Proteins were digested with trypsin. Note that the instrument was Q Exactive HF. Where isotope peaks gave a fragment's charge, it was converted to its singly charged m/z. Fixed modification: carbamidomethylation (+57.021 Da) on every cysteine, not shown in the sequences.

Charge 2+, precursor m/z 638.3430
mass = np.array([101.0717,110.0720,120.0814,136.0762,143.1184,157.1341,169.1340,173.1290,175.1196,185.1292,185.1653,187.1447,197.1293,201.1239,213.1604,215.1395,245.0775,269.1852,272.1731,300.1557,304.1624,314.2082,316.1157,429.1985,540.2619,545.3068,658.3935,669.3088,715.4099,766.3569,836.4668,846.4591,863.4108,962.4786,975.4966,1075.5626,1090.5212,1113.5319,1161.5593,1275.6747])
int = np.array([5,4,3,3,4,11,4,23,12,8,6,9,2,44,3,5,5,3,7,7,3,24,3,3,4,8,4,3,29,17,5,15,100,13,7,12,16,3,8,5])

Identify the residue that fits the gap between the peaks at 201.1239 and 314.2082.
A gap of 113.0843 fits leucine or isoleucine (L/I), residue mass 113.0841.

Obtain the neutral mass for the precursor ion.
1274.671 Da, which is the difference m/z − 1.00728 multiplied by 2.

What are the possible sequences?
1. TVIVPPEMYAR, secure

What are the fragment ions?
mz,ion
136.0762,immonium Y
169.1340,int VP-CO
173.1290,a(2)
175.1196,y(1)
185.1653,int VI-CO
197.1293,int VP
201.1239,b(2)
213.1604,int VI
314.2082,b(3)
540.2619,y(4)
669.3088,y(5)
766.3569,y(6)
863.4108,y(7)
962.4786,y(8)
1075.5626,y(9)
1275.6747,prec

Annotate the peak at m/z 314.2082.
That peak, m/z 314.2082, is b(3): the first 3 residues (TVI), charge 1+.

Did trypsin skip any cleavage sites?
None present.

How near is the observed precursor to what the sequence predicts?
The error is +1.7 ppm relative to the theoretical m/z of 638.3419.